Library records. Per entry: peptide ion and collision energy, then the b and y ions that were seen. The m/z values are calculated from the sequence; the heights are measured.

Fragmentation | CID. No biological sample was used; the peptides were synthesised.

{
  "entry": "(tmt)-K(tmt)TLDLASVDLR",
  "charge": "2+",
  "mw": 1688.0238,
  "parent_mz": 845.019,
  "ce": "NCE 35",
  "productMz": [288.2030,403.2299,515.3391,550.8576,587.4281,589.3304,594.3737,643.9078,660.3675,688.4758,701.4213,757.9633,773.4516,801.5599,888.4785,916.5868,1001.5626,1029.6709,1100.7080,1102.6102,1187.7400,1286.8083,1401.8353,1514.9194],
  "i": [58,2,4,5,11,4,6,2,3,4,28,12,66,14,3,83,5,9,8,9,3,4,100,7],
  "assignment": ["y2","y3","b5++","b6++","b1","y5","b7++","b8++","y6","b2","b9++","b10++","y7","b3","y8","b4","y9","b5","b6","y10","b7","b8","b9","b10"]
}

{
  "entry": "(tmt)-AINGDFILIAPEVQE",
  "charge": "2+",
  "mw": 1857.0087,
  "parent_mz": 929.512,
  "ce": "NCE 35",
  "productMz": [375.1874,601.2828,672.3199,700.3827,785.4039,847.4511,898.4880,960.5352,1073.6193,1186.7034,1257.7405,1582.9042],
  "i": [1,34,90,1,7,3,10,10,10,100,44,3],
  "assignment": ["y3","y5","y6","b5","y7","b6","y8","b7","b8","b9","b10","b13"]
}

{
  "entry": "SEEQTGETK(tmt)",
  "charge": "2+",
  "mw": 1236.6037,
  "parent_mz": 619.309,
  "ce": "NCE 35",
  "productMz": [217.0819,346.1245,376.2757,382.7212,446.7505,474.1831,477.3234,511.2718,575.2308,575.7931,606.3660,632.2522,663.3875,761.2948,764.4351,862.3425,892.4937,1021.5363],
  "i": [6,9,51,2,14,18,100,25,46,4,26,5,90,35,68,26,10,4],
  "assignment": ["b2","b3","y1","y5++","y6++","b4","y2","y7++","b5","y8++","y3","b6","y4","b7","y5","b8","y6","y7"]
}

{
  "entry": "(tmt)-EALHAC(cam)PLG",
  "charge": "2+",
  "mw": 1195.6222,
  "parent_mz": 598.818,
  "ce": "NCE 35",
  "productMz": [189.1234,286.1761,340.7001,359.2128,376.2186,430.2499,446.2068,456.2340,504.7603,517.2439,543.3340,561.3024,654.3028,680.3929,751.4300,767.3868,911.4606],
  "i": [1,42,13,1,14,2,22,94,14,3,14,100,5,25,33,2,66],
  "assignment": ["y2","y3","b4++","b1","b5++","b2","y4","b6++","b7++","y5","b3","b8++","y6","b4","b5","y7","b6"]
}

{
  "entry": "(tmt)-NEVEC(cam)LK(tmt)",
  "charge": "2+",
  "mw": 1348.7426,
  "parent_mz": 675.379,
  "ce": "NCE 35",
  "productMz": [344.2131,376.2757,389.7202,473.2557,489.3598,503.7757,572.3242,649.3904,701.3668,778.4330,861.3974,877.5015,974.4814,1006.5441],
  "i": [33,74,5,100,43,30,61,81,57,75,38,82,51,22],
  "assignment": ["b1","y1","y4++","b2","y2","y6++","b3","y3","b4","y4","b5","y5","b6","y6"]
}

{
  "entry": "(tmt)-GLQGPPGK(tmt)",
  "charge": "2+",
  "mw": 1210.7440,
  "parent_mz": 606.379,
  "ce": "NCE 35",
  "productMz": [287.1917,314.2050,342.7157,376.2757,400.2757,433.2972,463.2870,528.3343,530.3500,585.3558,627.4027,682.4086,684.4242,779.4613,812.4828,836.4828,925.5668],
  "i": [27,5,2,24,48,11,3,85,25,78,70,11,100,2,20,12,17],
  "assignment": ["b1","y4++","y5++","y1","b2","y2","y7++","b3","y3","b4","y4","b5","y5","b6","y6","b7","y7"]
}

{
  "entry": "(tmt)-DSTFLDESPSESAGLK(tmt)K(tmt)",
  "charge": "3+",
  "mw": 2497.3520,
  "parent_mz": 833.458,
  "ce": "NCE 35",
  "productMz": [345.1971,367.2704,376.2757,423.8125,432.2292,452.3232,487.8418,531.3578,533.2769,595.8791,639.3951,680.3453,687.9215,731.4375,733.5336,793.4293,795.9588,846.6177,853.4723,903.6392,908.4563,910.0143,974.6763,983.5485,1034.0724,1037.4989,1061.7083,1077.5884,1124.5309,1190.7509,1221.5836,1277.7830,1308.6157,1374.8357,1437.6583,1461.8677,1524.6903,1590.9103,1595.7274,1652.7489,1705.9373,1765.8330],
  "i": [15,4,18,3,6,17,12,28,13,10,3,30,95,44,22,27,67,7,20,36,100,52,17,10,7,38,36,20,42,4,2,5,3,16,9,4,2,2,2,1,1,2],
  "assignment": ["b1","y2++","y1","y3++","b2","y4++","y5++","y6++","b3","y7++","y8++","b4","y9++","y10++","y2","b5","y11++","y3","y12++","y4","b6","y13++","y5","y14++","y15++","b7","y6","y16++","b8","y7","b9","y8","b10","y9","b11","y10","b12","y11","b13","b14","y12","b15"]
}

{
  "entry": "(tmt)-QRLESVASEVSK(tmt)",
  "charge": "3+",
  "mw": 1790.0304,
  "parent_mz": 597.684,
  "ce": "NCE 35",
  "productMz": [188.6415,257.6686,281.6917,314.2106,358.2288,376.2757,378.7319,422.2479,463.3078,471.7821,507.3007,514.3299,550.8167,562.3762,582.8191,615.3380,664.8722,691.4188,708.3882,717.4117,756.4565,778.4508,843.4886,849.4879,942.5570,948.5563,1013.5941,1035.5884,1100.6261,1229.6687,1277.7150,1328.7372],
  "i": [1,4,1,1,2,22,20,16,100,19,43,1,24,59,6,71,59,16,17,10,3,28,3,14,6,2,9,5,2,5,1,1],
  "assignment": ["y1++","b2++","y3++","b3++","b1","y1","b4++","b5++","y2","b6++","b7++","b2","b8++","y3","y9++","b9++","b10++","y4","b11++","y11++","b4","y5","b5","y6","b6","y7","b7","y8","b8","b9","y10","b10"]
}